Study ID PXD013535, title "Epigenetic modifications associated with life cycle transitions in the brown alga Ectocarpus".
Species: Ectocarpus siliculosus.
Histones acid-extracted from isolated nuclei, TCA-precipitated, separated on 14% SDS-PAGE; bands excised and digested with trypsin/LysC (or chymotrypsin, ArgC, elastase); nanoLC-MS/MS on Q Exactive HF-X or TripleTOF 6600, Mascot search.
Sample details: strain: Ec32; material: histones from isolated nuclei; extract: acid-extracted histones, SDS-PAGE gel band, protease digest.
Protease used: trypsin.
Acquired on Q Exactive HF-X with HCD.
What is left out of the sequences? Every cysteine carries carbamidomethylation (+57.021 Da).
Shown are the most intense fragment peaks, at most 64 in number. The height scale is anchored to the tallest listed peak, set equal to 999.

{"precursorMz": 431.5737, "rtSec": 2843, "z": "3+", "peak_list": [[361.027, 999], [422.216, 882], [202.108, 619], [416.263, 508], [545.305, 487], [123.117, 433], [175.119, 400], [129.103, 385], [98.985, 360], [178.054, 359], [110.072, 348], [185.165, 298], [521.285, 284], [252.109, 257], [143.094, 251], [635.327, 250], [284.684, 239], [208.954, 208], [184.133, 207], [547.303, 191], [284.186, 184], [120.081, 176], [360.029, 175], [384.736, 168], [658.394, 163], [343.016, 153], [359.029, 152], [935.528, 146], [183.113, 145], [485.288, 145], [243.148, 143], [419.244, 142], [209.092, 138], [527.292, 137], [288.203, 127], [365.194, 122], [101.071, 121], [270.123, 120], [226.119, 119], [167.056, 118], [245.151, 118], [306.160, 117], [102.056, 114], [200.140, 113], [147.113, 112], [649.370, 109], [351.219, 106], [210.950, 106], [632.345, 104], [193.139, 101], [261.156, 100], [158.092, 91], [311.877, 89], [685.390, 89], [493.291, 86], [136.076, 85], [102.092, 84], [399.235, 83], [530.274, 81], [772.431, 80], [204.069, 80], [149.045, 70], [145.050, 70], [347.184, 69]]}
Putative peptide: HNLGVNLEQLR
Conf.: high, 99%
Modifications: none | Monoisotopic mass: 1291.6997 Da | Precursor mass error: -0.3 ppm | Matched intensity: 35% | Bonds covered: 9 of 10 | Protein: Possible CDPK (CDPK, D8LP07) | Location: 116-126
Peak identities: 101.071 Imm-Q | 102.056 Imm-E | 110.072 Imm-H | 158.092 y1-NH3 | 175.119 y1 | 252.109 b2 | 288.203 y2 | 347.184 b3-H2O | 365.194 b3 | 399.235 y3-NH3 | 416.263 y3 | 422.216 b4 | 493.291 a5 | 521.285 b5 | 527.292 y4-H2O | 545.305 y4 | 635.327 b6 | 658.394 y5 | 772.431 y6